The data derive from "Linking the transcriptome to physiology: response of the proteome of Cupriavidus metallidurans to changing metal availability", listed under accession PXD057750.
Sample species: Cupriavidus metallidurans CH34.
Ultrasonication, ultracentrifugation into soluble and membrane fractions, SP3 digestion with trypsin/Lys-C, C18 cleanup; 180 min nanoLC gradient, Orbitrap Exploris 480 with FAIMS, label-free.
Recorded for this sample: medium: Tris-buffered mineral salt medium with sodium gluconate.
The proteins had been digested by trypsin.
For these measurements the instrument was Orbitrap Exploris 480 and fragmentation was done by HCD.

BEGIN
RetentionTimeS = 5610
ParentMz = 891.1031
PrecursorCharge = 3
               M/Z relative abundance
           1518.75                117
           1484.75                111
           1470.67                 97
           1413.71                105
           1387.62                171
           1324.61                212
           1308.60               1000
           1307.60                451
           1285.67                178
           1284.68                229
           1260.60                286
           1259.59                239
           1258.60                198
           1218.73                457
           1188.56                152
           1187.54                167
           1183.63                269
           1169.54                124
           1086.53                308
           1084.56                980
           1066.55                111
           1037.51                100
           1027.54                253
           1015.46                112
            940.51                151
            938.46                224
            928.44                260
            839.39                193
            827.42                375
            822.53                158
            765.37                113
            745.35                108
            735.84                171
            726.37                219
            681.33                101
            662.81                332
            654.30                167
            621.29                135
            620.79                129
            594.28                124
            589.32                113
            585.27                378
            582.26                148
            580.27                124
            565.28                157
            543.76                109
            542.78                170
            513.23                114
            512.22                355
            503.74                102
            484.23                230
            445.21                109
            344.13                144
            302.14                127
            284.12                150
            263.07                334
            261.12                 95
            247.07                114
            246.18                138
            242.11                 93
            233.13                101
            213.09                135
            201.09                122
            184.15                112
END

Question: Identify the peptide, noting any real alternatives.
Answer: YPNHPYGVSATAETVGSITHDDLVK
Confidence: 99%

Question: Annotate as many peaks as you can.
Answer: 246.18 -> y(2), 589.32 -> y(5), 726.37 -> y(6), 827.42 -> y(7), 940.51 -> y(8), 1027.54 -> y(9), 1084.56 -> y(10), 542.78 -> y(10)²⁺, 1183.63 -> y(11), 1284.68 -> y(12), 1413.71 -> y(13), 1484.75 -> y(14), 261.12 -> b(2), 512.22 -> b(4), 928.44 -> b(8), 1015.46 -> b(9), 543.76 -> b(10)²⁺, 1187.54 -> b(11), 594.28 -> b(11)²⁺, 1258.60 -> b(12), 1387.62 -> b(13), 1066.55 -> y(10)-H2O, 1169.54 -> b(11)-H2O, 585.27 -> b(11)-H2O²⁺, 620.79 -> b(12)-H2O²⁺, 1470.67 -> b(14)-H2O, 735.84 -> b(14)-H2O²⁺, 233.13 -> a(2), 484.23 -> a(4), 201.09 -> int. AE, 284.12 -> int. TAE-H2O, 302.14 -> int. TAE, 621.29 -> b(12)-H2O²⁺ M+1, 1259.59 -> b(12) M+1, 1260.60 -> b(12) M+2

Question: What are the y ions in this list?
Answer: y2, y5, y6, y7, y8, y9, y10, y11, y12, y13 and y14.